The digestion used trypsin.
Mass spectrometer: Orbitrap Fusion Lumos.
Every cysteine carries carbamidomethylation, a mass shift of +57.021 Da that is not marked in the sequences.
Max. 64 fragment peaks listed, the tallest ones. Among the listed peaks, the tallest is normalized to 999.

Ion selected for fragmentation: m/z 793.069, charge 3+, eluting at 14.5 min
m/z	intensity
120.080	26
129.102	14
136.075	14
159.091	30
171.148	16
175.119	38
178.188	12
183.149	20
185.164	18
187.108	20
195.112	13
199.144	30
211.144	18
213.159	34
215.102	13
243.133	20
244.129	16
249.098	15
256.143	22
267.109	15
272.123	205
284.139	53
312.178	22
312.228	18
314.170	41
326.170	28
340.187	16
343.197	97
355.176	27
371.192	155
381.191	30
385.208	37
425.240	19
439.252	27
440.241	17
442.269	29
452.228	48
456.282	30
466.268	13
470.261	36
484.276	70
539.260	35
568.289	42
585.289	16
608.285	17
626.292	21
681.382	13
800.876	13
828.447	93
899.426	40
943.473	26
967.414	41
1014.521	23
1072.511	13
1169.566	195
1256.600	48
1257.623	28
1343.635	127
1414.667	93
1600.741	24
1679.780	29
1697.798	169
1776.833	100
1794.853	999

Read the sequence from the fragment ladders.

The precursor ion (m/z 793.069, charge 3+) has a neutral mass of 2376.185 Da.

y series (read from the C-terminus; start 19.018, water plus a proton):
y1 175.119: +156.101 = R
y2 312.178: +137.059 = H
y3 440.241: +128.063 = Q
y4 568.289: +128.048 = Q
y5 681.382: +113.093 = L/I
y6 828.447: +147.065 = F
y7 943.473: +115.026 = D
y8 1072.511: +129.038 = E
y9 1169.566: +97.055 = P
y10 1256.600: +87.034 = S
y11 1343.635: +87.035 = S
y12 1414.667: +71.032 = A
y13 1600.741: +186.074 = W
y14 1697.798: +97.057 = P
y15 1794.853: +97.055 = P
From the last y ion up to MH+: 582.34 = an open gap

b series, N-terminal residue first, counted from a proton (1.007):
b ion 272.123: +271.116 = tentatively D + R, order unknown
b ion 371.192: +99.069 = V
b ion 470.261: +99.069 = V

Joining the ladders at b 470.261 and y 1794.853: 113.09 = L/I

These singly charged ions give only part of the sequence: [271.116 Da]VVLPPWASSPEDFLQQHR. I and L are not distinguished.

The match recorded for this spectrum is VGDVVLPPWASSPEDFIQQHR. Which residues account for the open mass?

The gap of 271.116 is VGD, calculated 271.117.
Calculated mass 2376.186 Da; observed 2376.185 Da.

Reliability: confident
Fragment ions:
y_1: 175.119
y_2: 312.178
y_3: 440.241
y_4: 568.289
y_5: 681.382
y_6: 828.447
y_7: 943.473
y_8: 1072.511
y_9: 1169.566
y_9^2+: 585.289
y_10: 1256.600
y_11: 1343.635
y_12: 1414.667
y_13: 1600.741
y_13^2+: 800.876
y_14: 1697.798
y_15: 1794.853
b_3: 272.123
b_4: 371.192
b_5: 470.261
y_14-H2O: 1679.780
y_15-H2O: 1776.833
a_2: 129.102
a_3: 244.129
a_4: 343.197
int. VV-CO: 171.148
int. LP-CO: 183.149
int. VL-CO: 185.164
int. DV-CO: 187.108
int. PP: 195.112
int. VV: 199.144
int. LP: 211.144
int. VL: 213.159
int. DV: 215.102
int. PW-CO: 256.143
int. PW: 284.139
int. VVL: 312.228
int. DVV: 314.170
int. PWA: 355.176
int. PPW: 381.191
int. PPWA: 452.228
int. PPWAS: 539.260
int. PPWASS: 626.292
Imm-F: 120.080
Imm-W: 159.091